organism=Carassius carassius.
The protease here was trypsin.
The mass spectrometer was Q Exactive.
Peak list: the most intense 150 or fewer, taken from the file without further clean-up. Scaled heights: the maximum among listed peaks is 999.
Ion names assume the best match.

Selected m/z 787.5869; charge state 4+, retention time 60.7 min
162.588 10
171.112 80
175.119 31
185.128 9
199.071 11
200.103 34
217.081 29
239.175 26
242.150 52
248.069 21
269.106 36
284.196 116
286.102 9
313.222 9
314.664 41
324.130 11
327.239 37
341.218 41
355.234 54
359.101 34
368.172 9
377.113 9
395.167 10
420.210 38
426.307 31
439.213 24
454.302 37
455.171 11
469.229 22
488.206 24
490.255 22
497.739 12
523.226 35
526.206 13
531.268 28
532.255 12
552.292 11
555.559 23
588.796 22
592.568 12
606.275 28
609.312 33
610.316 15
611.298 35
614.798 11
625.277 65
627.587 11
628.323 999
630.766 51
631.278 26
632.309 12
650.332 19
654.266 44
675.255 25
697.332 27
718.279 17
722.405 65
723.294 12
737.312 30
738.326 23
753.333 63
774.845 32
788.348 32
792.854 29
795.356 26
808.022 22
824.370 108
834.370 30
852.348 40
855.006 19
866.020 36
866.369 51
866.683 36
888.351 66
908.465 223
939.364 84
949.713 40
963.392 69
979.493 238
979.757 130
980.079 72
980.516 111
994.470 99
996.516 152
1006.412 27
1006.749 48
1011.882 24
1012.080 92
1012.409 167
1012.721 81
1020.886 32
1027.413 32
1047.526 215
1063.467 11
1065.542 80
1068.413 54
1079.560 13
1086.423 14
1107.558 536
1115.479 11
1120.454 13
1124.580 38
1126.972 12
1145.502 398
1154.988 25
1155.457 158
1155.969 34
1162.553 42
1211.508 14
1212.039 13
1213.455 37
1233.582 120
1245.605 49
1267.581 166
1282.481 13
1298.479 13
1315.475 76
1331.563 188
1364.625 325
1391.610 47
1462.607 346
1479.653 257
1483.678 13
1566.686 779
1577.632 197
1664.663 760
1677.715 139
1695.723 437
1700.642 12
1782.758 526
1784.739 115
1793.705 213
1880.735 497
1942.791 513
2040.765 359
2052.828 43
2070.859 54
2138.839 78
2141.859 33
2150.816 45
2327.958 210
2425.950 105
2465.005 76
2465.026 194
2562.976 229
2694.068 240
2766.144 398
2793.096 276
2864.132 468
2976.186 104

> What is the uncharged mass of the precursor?
That works out to 3146.318 Da: (m/z − 1.00728) × 4.

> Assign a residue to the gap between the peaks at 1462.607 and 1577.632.
It works out to 115.025, which fits aspartate (D) (residue mass 115.027).

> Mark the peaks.
628.323 y5, 1566.686 y14-98, 1664.663 y14, 1107.558 b11, 1782.758 y16-98, 1942.791 y17-98, 1880.735 y16, 2864.132 y25, 1695.723 y15-98, 1145.502 y9, 2766.144 y25-98, 2040.765 y17, 1462.607 y12, 1364.625 y12-98, 2793.096 y24, 1479.653 y13-98, 979.493 b10, 2562.976 y22, 908.465 b9, 1047.526 y9-98, 1793.705 y15, 2327.958 y21-98, 1577.632 y13, 1331.563 y11, 1012.409 y27^3 13C, 1267.581 b12, 1233.582 y11-98, 284.196 b3, 1012.080 y27^3, 171.112 b2, 2465.005 y22-98, 888.351 y15-18^2, 722.405 b7, 355.234 b4, 2070.859 y18-98, 242.150 internal-GLA, 630.766 y10^2, 2150.816 y18-18, 1162.553 y10-98, 314.664 y5^2, 341.218 internal-GLAV, 327.239 a4, 454.302 b5, 1213.455 y21^2, 269.106 internal-MH, 611.298 y5-17, 200.103 internal-AQ, 359.101 internal-C[+57.0215]SE-18, 1020.886 y17^2, 426.307 a5, 175.119 y1, 217.081 internal-SE, 531.268 y4, 1011.882 y17-18^2, 439.213 internal-AVMH, 488.206 y12^3, 555.559 y14^3, 490.255 b10^2, 248.069 internal-C[+57.0215]S, 855.006 y22^3, 1211.508 b23-98^2, 1079.560 a11, 723.294 y12-17^2, 627.587 y16^3, 324.130 internal-HGE, 199.071 internal-SE-18, 455.171 internal-MHGE, 395.167 internal-HGEA, 185.128 internal-LA, 377.113 internal-C[+57.0215]SE, 368.172 internal-VMH

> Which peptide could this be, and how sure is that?
LGLAVMHGEAQC[+57.0215]SESDMADGRHS[+79.9663]PPC[+57.0215]VR
Assignment confidence: 0.99

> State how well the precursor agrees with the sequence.
The calculated m/z comes out at 787.5871, for an error of -0.2 ppm.

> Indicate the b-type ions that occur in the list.
b2, b3, b4, b5, b7, b9, b10, b11 and b12.